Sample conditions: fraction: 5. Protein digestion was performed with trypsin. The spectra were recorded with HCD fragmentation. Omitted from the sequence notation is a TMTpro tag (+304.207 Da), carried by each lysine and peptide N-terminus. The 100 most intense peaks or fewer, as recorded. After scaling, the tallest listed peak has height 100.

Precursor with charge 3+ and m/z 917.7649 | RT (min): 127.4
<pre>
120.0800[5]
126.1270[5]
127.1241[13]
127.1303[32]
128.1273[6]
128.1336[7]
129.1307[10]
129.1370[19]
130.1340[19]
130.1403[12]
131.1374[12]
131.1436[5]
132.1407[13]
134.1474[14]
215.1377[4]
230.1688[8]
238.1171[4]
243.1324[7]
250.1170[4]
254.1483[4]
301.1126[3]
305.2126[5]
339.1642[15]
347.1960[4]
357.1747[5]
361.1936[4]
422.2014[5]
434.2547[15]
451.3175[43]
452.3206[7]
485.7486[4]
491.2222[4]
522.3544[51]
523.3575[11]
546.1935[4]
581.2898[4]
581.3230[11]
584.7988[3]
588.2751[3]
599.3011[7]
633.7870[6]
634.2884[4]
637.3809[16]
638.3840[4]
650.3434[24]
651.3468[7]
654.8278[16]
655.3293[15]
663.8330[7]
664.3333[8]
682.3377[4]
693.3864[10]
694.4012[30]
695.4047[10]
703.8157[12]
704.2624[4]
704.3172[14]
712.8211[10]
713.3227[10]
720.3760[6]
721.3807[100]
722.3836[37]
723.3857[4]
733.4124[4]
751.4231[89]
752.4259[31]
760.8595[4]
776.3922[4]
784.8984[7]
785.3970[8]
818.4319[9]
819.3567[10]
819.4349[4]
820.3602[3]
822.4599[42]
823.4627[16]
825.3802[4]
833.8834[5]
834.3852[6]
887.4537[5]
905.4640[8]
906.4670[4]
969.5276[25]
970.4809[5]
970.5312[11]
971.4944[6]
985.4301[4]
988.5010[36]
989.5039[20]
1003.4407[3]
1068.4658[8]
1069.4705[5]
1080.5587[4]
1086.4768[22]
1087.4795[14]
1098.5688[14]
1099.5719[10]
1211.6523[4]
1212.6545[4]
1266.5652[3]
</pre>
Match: EFS[Phospho]APST[Phospho]PTGTLEFAGGDAK
Estimated probability: 0.90
Not ruled out: nothing close
PTMs: phosphorylation on S3 and phosphorylation on T7
Elemental formula: C103[13C]14H183N23[15N]4O44P2
Theoretical neutral mass: 2750.2739 Da
Residues the ladder does not order: S3-A4, P5-S6, T7-T11
Peak annotations:
mz,ion
120.0800,immonium F
126.1270,reporter
127.1241,reporter
127.1303,reporter
128.1273,reporter
128.1336,reporter
129.1307,reporter
129.1370,reporter
130.1340,reporter
130.1403,reporter
131.1374,reporter
131.1436,reporter
132.1407,reporter
134.1474,reporter
215.1377,int TL
243.1324,int LE
301.1126,int AGGD
305.2126,tag ion
357.1747,int PTGT
434.2547,b1
451.3175,y1
452.3206,y1 M+1
522.3544,y2
523.3575,y2 M+1
581.3230,b2
599.3011,int PTGTLE
637.3809,y3
638.3840,y3 M+1
650.3434,b3-H3PO4
651.3468,b3-H3PO4 M+1
694.4012,y4
695.4047,y4 M+1
721.3807,b4-H3PO4
722.3836,b4-H3PO4 M+1
723.3857,b4-H3PO4 M+2
733.4124,y5-H2O
751.4231,y5
752.4259,y5 M+1
818.4319,b5-H3PO4
819.3567,b4
819.4349,b5-H3PO4 M+1
820.3602,b4 M+1
822.4599,y6
823.4627,y6 M+1
905.4640,b6-H3PO4
906.4670,b6-H3PO4 M+1
969.5276,y7
970.5312,y7 M+1
985.4301,b6-H2O
1003.4407,b6
1080.5587,y8-H2O
1086.4768,b7-H3PO4
1087.4795,b7-H3PO4 M+1
1098.5688,y8
1099.5719,y8 M+1
1211.6523,y9
1212.6545,y9 M+1